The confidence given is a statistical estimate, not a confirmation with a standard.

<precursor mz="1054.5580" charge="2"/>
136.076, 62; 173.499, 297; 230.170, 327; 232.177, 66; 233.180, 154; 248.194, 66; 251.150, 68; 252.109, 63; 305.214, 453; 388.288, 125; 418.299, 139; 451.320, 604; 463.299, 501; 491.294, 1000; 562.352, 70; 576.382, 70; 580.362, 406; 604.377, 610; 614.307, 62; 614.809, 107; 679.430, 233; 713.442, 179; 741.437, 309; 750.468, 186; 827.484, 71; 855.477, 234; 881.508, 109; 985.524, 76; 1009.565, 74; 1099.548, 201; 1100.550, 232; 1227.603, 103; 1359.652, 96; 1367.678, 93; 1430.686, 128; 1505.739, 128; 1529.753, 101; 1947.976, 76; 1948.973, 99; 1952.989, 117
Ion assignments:
m/z 451.32: y1
m/z 580.36: y2
m/z 679.43: y3
m/z 750.47: y4
m/z 881.51: y5
m/z 1009.57: y6
m/z 1367.68: y9
m/z 491.29: b1
m/z 604.38: b2
m/z 741.44: b3
m/z 855.48: b4
m/z 1099.55: b6
m/z 1227.60: b7
m/z 614.31: b7²⁺
m/z 562.35: y2-H2O
m/z 463.30: a1
m/z 576.38: a2
m/z 713.44: a3
m/z 827.48: a4
m/z 251.15: internal LH
m/z 252.11: internal HN
m/z 305.21: intact tag
m/z 1100.55: b6 13C
Top hit: (+304.21)-WLHNEDQMAVEK(+304.21) (high)
Elemental formula: C81[13C]14H148N20[15N]4O27S
Bonds covered: 10 of 11
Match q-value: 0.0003
Protein: Transaldolase (Taldo1, Q9EQS0)

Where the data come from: Taxon: Rattus norvegicus. The sample: material: whole brain. Digestion of the proteins employed trypsin. Fragmentation: HCD; instrument: Orbitrap Fusion.